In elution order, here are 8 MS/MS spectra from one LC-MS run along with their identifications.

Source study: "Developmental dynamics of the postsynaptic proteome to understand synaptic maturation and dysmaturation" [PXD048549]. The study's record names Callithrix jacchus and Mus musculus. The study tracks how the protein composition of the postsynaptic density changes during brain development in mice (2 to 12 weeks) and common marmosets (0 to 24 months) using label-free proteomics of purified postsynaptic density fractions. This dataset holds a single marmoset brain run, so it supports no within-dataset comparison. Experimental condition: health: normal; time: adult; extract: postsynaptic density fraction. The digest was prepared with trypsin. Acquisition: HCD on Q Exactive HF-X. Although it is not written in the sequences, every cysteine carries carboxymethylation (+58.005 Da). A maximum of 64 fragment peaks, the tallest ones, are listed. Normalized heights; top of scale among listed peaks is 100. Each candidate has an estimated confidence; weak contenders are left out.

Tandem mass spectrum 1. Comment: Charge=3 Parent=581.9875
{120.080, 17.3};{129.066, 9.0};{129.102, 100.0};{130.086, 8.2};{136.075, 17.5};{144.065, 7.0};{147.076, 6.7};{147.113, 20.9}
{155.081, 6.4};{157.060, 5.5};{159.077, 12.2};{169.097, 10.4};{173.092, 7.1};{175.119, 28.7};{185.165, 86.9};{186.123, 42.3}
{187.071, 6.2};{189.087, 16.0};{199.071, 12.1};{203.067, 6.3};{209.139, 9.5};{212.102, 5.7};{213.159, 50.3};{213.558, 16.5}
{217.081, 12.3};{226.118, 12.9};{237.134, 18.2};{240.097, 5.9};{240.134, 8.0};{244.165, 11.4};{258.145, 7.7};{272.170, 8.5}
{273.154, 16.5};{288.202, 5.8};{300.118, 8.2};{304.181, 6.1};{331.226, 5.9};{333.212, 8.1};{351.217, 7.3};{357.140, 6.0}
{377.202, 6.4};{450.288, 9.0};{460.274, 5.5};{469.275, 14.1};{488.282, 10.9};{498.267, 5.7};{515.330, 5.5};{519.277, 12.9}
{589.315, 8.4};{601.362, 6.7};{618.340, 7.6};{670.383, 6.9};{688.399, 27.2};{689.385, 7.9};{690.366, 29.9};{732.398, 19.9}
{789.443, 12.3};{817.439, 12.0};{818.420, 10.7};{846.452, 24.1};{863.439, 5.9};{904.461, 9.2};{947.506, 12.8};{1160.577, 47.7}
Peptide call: VLVSGKPAESSAVAATEK
Confidence in the match: 0.90
Lower-ranked matches: n/a
Matched intensity: 39%
Identified fragments: y1 147.113, y3 377.202, y5 519.277, y6 618.340, y7 689.385, y9 863.439, y12 1160.577, b2 213.159, y1-H2O 129.102, y1-NH3 130.086, y2-H2O 258.145, a2 185.165, internal SGK 273.154

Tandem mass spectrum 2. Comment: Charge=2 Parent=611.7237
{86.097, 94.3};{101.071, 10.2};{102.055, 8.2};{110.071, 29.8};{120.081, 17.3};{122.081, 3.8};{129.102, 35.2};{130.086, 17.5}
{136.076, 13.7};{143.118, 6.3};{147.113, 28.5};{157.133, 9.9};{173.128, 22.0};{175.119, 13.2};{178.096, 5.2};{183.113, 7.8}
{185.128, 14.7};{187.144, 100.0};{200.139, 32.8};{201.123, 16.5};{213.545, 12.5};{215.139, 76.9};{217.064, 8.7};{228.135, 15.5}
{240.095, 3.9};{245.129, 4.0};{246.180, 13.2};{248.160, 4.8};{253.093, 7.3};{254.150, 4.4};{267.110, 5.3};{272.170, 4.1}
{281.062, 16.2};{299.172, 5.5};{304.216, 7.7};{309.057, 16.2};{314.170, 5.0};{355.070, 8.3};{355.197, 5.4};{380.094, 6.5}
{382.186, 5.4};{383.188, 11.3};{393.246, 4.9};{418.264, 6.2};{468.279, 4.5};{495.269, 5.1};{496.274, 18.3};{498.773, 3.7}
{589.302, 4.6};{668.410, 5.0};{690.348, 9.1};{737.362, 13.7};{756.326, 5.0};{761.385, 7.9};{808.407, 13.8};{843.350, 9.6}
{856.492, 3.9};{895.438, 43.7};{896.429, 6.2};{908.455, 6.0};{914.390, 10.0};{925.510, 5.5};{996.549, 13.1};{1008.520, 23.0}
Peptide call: M(+15.99)CASSCDFVK
Confidence in the match: 0.99
Lower-ranked matches: n/a
Matched intensity: 19%
Identified fragments: y1 147.113, y2 246.180, y3 393.246, y6 756.326, y7 843.350, y8 914.390, b2 309.057, b3 380.094, y1-H2O 129.102, y1-NH3 130.086, a2 281.062, imm. F 120.081

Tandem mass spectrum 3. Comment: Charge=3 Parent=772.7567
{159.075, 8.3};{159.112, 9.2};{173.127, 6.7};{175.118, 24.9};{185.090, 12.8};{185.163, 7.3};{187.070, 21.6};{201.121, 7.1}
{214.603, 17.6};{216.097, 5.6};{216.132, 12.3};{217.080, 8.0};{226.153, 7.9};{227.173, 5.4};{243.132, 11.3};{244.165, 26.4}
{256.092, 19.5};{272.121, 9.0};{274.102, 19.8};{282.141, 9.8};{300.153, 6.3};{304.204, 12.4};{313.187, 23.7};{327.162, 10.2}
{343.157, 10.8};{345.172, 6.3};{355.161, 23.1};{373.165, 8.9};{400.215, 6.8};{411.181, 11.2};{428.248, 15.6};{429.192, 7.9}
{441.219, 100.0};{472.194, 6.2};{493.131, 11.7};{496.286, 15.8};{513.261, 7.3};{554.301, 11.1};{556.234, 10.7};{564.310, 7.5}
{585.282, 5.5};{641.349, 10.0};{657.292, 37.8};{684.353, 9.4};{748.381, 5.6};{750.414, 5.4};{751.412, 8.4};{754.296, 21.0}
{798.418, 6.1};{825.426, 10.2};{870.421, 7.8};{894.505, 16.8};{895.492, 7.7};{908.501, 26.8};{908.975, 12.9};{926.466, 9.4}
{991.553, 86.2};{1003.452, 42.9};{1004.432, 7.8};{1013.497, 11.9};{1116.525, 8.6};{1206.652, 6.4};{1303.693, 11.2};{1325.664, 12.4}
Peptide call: GESVKPSLQSPSKPPIQQPSPK
Confidence in the match: 0.90
Lower-ranked matches: n/a
Matched intensity: 35%
Identified fragments: y2 244.165, y4 428.248, y8 894.505, y9 991.553, y17++ 908.501, b2 187.070, b3 274.102, y2-H2O 226.153, y3-H2O 313.187, b3-H2O 256.092, b4-H2O 355.161, a2 159.075, internal SPS 272.121, internal PSP 282.141, internal SPSK 400.215, internal PSLQS 513.261, internal PPIQQ 564.310

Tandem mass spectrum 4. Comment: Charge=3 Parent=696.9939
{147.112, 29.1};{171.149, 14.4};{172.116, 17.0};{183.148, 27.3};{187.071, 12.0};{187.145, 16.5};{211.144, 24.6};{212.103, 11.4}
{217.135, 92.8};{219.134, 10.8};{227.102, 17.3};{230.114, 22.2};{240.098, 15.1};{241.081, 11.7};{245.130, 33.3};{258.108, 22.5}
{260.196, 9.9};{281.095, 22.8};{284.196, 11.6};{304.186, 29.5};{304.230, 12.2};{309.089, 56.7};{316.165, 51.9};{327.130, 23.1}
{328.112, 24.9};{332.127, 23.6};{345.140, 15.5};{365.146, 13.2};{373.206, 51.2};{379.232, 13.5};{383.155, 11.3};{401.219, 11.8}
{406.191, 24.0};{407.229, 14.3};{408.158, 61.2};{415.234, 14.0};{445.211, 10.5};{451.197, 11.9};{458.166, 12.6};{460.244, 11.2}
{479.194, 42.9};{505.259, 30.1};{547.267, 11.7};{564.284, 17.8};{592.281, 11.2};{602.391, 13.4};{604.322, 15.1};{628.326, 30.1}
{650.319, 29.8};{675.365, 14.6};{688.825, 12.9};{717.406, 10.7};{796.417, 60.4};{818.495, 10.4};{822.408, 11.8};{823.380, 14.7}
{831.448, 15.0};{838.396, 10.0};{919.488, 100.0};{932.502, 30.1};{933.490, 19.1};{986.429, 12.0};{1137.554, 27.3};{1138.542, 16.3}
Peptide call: LPFGSSCTGTFHPAPSAPEK
Confidence in the match: 0.90
Lower-ranked matches: n/a
Matched intensity: 18%
Identified fragments: y1 147.112, y3 373.206, y6 628.326, y8 796.417, y9 933.490, b2 211.144, b4 415.234, b16++ 823.380, a2 183.148

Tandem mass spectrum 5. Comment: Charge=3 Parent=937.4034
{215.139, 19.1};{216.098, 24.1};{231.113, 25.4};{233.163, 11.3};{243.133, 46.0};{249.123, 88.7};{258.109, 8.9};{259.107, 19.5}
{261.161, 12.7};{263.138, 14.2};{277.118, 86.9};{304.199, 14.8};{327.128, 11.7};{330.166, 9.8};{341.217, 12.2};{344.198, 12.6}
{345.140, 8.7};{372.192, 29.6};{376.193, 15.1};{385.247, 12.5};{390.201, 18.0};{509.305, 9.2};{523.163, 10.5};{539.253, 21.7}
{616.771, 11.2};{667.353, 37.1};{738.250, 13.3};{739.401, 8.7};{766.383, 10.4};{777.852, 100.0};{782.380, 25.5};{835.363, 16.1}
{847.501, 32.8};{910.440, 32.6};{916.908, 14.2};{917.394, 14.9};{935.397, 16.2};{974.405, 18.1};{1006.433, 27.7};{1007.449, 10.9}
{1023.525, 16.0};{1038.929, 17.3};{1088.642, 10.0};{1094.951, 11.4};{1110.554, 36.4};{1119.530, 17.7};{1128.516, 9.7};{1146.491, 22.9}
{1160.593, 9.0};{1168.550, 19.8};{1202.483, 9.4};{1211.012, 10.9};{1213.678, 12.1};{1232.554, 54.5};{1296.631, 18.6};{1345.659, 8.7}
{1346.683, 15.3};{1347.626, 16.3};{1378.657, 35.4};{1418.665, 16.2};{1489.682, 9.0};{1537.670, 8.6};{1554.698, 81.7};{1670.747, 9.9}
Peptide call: EFLESQEDYDPCWSLQDKYNSR
Confidence in the match: 0.99
Lower-ranked matches: n/a
Matched intensity: 64%
Identified fragments: y3 376.193, y4 539.253, y5 667.353, y6 782.380, y7 910.440, y8 1023.525, y9 1110.554, y10 1296.631, y12 1554.698, y12++ 777.852, y13++ 835.363, y14++ 916.908, y15++ 974.405, y16++ 1038.929, y18++ 1146.491, y19++ 1211.012, b2 277.118, b3 390.201, y12-NH3 1537.670, y19-NH3++ 1202.483, b2-H2O 259.107, b3-H2O 372.192, a2 249.123, internal LE-CO 215.139, internal SQ 216.098, internal FL-CO 233.163, internal LE 243.133, internal QE 258.109, internal FL 261.161, internal ESQ-H2O 327.128, internal LES 330.166, internal ESQ 345.140, internal EDYD 523.163

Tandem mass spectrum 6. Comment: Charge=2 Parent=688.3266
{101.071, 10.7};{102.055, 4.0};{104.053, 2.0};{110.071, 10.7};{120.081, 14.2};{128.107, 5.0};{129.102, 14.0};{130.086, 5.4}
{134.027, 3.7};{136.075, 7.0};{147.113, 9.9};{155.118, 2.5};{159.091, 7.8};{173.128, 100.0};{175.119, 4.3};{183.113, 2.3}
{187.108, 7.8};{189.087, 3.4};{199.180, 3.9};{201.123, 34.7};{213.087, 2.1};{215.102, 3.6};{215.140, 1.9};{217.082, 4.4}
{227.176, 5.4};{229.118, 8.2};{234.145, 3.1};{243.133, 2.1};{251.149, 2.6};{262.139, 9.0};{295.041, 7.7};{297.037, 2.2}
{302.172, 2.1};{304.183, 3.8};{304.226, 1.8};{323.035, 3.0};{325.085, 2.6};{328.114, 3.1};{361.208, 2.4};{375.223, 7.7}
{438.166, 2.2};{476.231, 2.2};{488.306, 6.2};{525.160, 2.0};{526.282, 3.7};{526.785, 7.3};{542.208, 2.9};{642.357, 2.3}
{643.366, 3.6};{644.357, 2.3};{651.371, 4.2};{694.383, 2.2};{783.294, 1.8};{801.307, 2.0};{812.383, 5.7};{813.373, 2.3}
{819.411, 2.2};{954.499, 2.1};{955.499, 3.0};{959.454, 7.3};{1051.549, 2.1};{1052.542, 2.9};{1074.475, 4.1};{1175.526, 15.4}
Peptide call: TVTDFCYLLDK
Confidence in the match: 0.99
Lower-ranked matches: n/a
Matched intensity: 66%
Identified fragments: y1 147.113, y2 262.139, y3 375.223, y4 488.306, y5 651.371, y6 812.383, y7 959.454, y8 1074.475, y9 1175.526, b2 201.123, b3 302.172, y1-H2O 129.102, y1-NH3 130.086, b2-H2O 183.113, a2 173.128, internal TD-CO 189.087, internal LL-CO 199.180, internal TD 217.082, internal LL 227.176, internal LD 229.118, internal CY 325.085, internal CYL 438.166, imm. F 120.081, imm. Y 136.075

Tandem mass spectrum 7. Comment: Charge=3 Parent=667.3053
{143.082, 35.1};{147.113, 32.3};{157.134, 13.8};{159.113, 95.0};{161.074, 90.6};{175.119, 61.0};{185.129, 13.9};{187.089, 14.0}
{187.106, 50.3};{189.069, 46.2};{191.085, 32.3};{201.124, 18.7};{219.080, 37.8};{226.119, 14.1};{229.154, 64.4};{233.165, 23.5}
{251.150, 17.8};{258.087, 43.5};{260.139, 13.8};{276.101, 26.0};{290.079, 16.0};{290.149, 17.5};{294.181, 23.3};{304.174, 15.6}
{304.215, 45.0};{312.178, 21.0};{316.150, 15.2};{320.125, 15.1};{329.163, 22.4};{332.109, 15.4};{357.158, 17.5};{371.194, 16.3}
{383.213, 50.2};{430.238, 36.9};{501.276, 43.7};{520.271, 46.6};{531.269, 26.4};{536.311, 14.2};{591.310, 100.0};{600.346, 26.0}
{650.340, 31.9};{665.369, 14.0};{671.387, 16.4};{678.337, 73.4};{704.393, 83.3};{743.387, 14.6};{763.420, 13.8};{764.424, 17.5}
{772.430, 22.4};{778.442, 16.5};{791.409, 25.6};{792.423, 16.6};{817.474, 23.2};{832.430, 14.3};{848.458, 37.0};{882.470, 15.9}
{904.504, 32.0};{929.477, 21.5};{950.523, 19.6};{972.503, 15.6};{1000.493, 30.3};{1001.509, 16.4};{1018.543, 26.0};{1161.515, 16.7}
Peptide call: SMIDDTYQCLTAVAGTPR
Confidence in the match: 0.90
Lower-ranked matches: n/a
Matched intensity: 14%
Identified fragments: y1 175.119, y4 430.238, y5 501.276, y6 600.346, y7 671.387, y8 772.430, b2 219.080, a2 191.085

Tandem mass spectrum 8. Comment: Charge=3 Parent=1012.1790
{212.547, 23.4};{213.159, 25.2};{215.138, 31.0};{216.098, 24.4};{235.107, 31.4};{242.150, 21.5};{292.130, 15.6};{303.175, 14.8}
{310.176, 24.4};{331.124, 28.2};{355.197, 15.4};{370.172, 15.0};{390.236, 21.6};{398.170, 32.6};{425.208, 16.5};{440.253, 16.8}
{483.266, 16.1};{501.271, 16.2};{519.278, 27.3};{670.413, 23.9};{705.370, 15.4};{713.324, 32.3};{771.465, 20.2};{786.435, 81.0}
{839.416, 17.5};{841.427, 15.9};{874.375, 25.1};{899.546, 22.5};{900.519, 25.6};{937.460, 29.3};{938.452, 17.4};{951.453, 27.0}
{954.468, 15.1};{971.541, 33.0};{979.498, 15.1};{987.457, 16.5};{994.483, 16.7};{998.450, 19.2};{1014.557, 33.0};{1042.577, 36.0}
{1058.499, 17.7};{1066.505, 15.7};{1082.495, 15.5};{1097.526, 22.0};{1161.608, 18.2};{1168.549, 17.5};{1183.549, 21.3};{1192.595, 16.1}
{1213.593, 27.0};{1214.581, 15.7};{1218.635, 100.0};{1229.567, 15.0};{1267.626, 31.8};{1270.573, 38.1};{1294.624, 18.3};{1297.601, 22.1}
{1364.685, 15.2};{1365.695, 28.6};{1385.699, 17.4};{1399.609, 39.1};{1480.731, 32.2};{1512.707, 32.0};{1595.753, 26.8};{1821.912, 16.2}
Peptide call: TAASGIPYHSEVPVSLKEAVCEVALDYK
Confidence in the match: 0.90
Lower-ranked matches: n/a
Matched intensity: 15%
Identified fragments: y2 310.176, y3 425.208, y8 998.450, y9 1097.526, y10 1168.549, y11 1297.601, y16 1821.912, y22++ 1267.626, b6 501.271, b12 1213.593, b14++ 705.370, b5-H2O 370.172
Probable co-eluting peptide: SFQGPVLIGSSHGGVNIEDVAAETPEAIIK (3+, m/z 1012.53): b2 235.107, y6 670.413, y7 771.465, y9 971.541, y10 1042.577